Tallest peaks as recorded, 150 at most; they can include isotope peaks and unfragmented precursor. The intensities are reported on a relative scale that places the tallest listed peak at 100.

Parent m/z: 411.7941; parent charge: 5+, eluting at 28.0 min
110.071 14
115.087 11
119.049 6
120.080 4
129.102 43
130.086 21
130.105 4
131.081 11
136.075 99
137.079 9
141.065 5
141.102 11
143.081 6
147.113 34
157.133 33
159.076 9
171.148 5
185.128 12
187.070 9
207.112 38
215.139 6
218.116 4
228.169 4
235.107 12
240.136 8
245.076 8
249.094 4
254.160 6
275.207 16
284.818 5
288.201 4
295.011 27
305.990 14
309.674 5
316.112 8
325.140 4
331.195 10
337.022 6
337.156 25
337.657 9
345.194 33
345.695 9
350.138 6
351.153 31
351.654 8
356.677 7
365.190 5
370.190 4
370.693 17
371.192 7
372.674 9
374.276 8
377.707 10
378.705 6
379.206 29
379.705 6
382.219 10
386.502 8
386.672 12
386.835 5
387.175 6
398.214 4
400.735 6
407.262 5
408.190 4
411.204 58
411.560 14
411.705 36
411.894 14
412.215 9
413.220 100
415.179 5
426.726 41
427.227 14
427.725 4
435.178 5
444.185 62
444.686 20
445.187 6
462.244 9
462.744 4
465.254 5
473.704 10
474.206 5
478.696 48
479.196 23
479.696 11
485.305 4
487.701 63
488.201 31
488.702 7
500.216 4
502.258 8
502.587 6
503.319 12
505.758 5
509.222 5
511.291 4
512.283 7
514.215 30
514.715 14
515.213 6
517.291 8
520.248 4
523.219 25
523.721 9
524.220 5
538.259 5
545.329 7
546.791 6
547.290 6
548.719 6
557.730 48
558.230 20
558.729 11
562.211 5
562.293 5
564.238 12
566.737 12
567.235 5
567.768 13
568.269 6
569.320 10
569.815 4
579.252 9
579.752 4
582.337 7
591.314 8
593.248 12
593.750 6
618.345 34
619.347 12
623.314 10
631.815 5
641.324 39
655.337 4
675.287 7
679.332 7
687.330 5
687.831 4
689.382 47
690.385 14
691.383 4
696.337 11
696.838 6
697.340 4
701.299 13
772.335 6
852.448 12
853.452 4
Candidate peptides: {"YREDHADSASAYADEVKK": "99%"}
PTMs: none; Elemental formula: C87H131N25O33; Monoisotopic mass: 2053.9341 Da; Precursor mass error: +0.0 ppm; Share of listed intensity explained: 58%; Protein: Ethanolamine-phosphate phospho-lyase (ETNPPL, Q8TBG4); Protein positions: 178-195; Neutral mass: 2053.934 Da; Residues the ladder does not order: Y1-D4
Annotated peaks: imm H = 110.07, y(1)-H2O = 129.10, y(1)-NH3 = 130.09, y(1)-H2O isotope = 130.11, int SA-CO = 131.08, imm Y = 136.08, imm Y isotope = 137.08, int SA-H2O = 141.07, y(1) = 147.11, int SA = 159.08, int AD = 187.07, int AY-CO = 207.11, int VK = 228.17, int AY = 235.11, int ED = 245.08, y(2) = 275.21, y(7)+++ = 284.82, y(5)++ = 309.67, int ADE = 316.11, y(6)++ = 345.19, y(6)++ isotope = 345.70, b(5)++ = 351.15, b(5)++ isotope = 351.65, y(3) = 374.28, b(6)++ = 386.67, b(6)++ isotope = 387.18, precursor-H2O^5 = 408.19, int ADEV = 415.18, y(7)++ = 426.73, y(7)++ isotope = 427.23, y(7)++ 2nd isotope = 427.73, b(7)-H2O++ = 435.18, b(7)++ = 444.19, b(7)++ isotope = 444.69, b(7)++ 2nd isotope = 445.19, y(8)++ = 462.24, y(8)++ isotope = 462.74, b(8)-H2O++ = 478.70, b(8)-H2O++ isotope = 479.20, b(8)-H2O++ 2nd isotope = 479.70, y(4)-H2O = 485.31, b(8)++ = 487.70, b(8)++ isotope = 488.20, b(8)++ 2nd isotope = 488.70, y(4) = 503.32, y(9)++ = 505.76, b(9)-H2O++ = 514.22, b(9)-H2O++ isotope = 514.72, b(9)-H2O++ 2nd isotope = 515.21, b(9)++ = 523.22, b(9)++ isotope = 523.72, b(9)++ 2nd isotope = 524.22, b(10)-H2O++ = 557.73, b(10)-H2O++ isotope = 558.23, b(10)-H2O++ 2nd isotope = 558.73, b(4) = 564.24, b(10)++ = 566.74, b(10)++ isotope = 567.24, b(11)-H2O++ = 593.25, b(11)-H2O++ isotope = 593.75, y(5) = 618.35, y(5) isotope = 619.35, y(6) = 689.38, y(6) isotope = 690.39, y(6) 2nd isotope = 691.38, b(5) = 701.30, b(6) = 772.34, y(7) = 852.45, y(7) isotope = 853.45

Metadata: The sample was prepared from Homo sapiens. Protein digestion was performed with trypsin. For these spectra the fragmentation method was HCD.